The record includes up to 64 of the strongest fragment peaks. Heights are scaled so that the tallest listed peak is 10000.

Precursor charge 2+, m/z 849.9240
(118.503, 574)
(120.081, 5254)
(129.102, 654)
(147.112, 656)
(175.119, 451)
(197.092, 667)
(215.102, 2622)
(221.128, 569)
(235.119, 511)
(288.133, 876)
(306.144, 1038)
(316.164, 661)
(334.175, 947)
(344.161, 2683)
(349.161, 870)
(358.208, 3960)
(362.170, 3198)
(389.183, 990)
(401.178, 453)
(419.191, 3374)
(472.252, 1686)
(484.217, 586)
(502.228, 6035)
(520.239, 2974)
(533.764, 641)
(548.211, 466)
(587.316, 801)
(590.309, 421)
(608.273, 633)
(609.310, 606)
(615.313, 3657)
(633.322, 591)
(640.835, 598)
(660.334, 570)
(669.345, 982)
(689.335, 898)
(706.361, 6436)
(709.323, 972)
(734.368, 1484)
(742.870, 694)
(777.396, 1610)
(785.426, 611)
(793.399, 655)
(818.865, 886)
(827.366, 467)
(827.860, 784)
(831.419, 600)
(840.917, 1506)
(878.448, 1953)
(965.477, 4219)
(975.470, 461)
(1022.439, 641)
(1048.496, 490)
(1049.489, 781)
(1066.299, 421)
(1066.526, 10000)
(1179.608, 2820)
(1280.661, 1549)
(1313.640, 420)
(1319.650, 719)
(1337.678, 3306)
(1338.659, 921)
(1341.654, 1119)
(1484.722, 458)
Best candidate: [+42.0106]-ATFGTITSTAPHNPNK, probability 99%
Theoretical neutral mass: 1697.8373 Da
Precursor error: -2.3 ppm
Matched intensity: 85%
Bond coverage: 14 of 15
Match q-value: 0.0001
Protein match: Uncharacterized protein (AXG93_374s1170, A0A176WHS5)
Residues: 2-17
Taxon: Marchantia polymorpha
Observed mass: 1697.833 Da
Stretches of unproven order: P14-N15
Labelled peaks:
| m/z | ion |
|---|---|
| 1066.526 | y(10) |
| 706.361 | y(6) |
| 502.228 | b(5)-H2O |
| 120.081 | imm(F) |
| 965.477 | y(9) |
| 358.208 | y(3) |
| 615.313 | b(6)-H2O |
| 419.191 | b(4) |
| 1337.678 | y(13) |
| 362.170 | b(3) |
| 520.239 | b(5) |
| 1179.608 | y(11) |
| 344.161 | b(3)-H2O |
| 215.102 | b(2) |
| 878.448 | y(8) |
| 472.252 | y(4) |
| 777.396 | y(7) |
| 1280.661 | y(12) |
| 840.917 | parent-H2O²⁺ |
| 734.368 | b(7) |
| 306.144 | int TFG |
| 669.345 | y(13)²⁺ |
| 334.175 | a(3) |
| 689.335 | y(6)-NH3 |
| 288.133 | int TFG-H2O |
| 349.161 | int PHN |
| 1049.489 | y(10)-NH3 |
| 742.870 | y(14)²⁺ |
| 197.092 | b(2)-H2O |
| 147.112 | y(1) |
| 793.399 | y(15)²⁺ |
| 129.102 | y(1)-H2O |
| 533.764 | y(10)²⁺ |
| 609.310 | y(5) |
| 640.835 | y(12)²⁺ |
| 633.322 | b(6) |
| 660.334 | y(13)-H2O²⁺ |
| 235.119 | int PH |
| 975.470 | b(10)-H2O |
| 401.178 | b(4)-H2O |
| 590.309 | y(11)²⁺ |

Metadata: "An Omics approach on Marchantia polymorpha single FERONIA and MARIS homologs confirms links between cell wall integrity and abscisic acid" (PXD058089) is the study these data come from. The sample analysed here came from Marchantia polymorpha. Conditions of this sample: run type: fraction series; material: thallus with rhizoids; pooled conditions: Tak-1, Tak-2, Mpfer-1, Mpmri-1; extract: strong cation exchange fractionation; fraction: SCX fraction 5. The enzyme used for digestion was trypsin. Mass spectrometer Q Exactive Plus, fragmentation HCD.